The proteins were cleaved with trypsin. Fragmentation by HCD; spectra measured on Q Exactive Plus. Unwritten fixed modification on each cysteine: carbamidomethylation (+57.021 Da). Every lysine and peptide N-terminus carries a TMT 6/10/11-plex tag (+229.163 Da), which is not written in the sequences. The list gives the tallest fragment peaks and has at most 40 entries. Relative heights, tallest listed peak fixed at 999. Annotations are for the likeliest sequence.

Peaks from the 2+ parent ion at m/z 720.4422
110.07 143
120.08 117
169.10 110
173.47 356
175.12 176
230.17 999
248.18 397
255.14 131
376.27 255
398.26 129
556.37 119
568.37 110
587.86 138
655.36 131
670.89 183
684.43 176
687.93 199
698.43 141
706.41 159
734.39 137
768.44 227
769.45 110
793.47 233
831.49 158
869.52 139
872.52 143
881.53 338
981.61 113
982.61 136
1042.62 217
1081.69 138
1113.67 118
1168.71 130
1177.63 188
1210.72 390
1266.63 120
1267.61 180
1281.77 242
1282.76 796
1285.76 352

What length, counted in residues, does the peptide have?
It contains 12 residues.

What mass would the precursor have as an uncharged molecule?
It comes to 1438.870 Da, via (m/z − 1.00728) × 2.

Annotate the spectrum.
[(175.12, "y1 +R"), (872.52, "y8"), (1042.62, "y10 +GI"), (1113.67, "y11 +A"), (398.26, "b2 +PA"), (568.37, "b4 +GI"), (869.52, "b7 +TVT"), (982.61, "b8 +L"), (1081.69, "b9 +V"), (1168.71, "b10 +S"), (255.14, "y2-NH3"), (230.17, "intact tag")]

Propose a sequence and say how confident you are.
1) PAGITVTLVSPR	99%

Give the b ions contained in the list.
b2, b4, b7, b8, b9 and b10.

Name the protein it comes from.
Ubiquitin-like domain-containing protein (CTHT_0006060, G0RYB1, Chaetomium thermophilum), residues 76 to 87.

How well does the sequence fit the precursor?
Calculation gives m/z 720.4428, hence an error of -0.8 ppm.